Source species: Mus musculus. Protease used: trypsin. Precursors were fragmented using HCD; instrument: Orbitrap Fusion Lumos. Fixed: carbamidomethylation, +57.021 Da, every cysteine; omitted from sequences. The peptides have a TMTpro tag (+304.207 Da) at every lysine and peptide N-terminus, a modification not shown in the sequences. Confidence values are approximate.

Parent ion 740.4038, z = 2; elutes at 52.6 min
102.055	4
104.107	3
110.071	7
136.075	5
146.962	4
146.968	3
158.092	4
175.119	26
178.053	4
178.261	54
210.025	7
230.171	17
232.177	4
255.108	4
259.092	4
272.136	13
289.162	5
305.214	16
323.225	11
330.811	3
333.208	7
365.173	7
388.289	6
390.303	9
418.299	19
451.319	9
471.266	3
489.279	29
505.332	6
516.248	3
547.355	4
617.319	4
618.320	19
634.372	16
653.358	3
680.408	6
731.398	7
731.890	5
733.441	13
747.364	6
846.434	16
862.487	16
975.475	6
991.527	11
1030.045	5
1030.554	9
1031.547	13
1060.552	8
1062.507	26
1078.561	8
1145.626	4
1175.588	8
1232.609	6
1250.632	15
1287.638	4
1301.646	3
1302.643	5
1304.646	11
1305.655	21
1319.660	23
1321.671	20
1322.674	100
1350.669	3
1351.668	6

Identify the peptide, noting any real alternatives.
LSEVEESINR (0.99)

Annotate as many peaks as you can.
immonium E = 102.055 | y1-NH3+ = 158.092 | y1+ = 175.119 | y2-NH3+ = 272.136 | y2+ = 289.162 | whole tag = 305.214 | a1+ = 390.303 | b1+ = 418.299 | y4-H2O+ = 471.266 | y4+ = 489.279 | b2+ = 505.332 | y5+ = 618.320 | b3+ = 634.372 | parent-H2O++ = 731.398 | parent-NH3++ = 731.890 | b4+ = 733.441 | y6+ = 747.364 | y7+ = 846.434 | b5+ = 862.487 | y8+ = 975.475 | b6+ = 991.527 | b7-H2O+ = 1060.552 | y9+ = 1062.507 | b7+ = 1078.561

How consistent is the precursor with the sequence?
The error is +2.0 ppm relative to the theoretical m/z of 740.4023.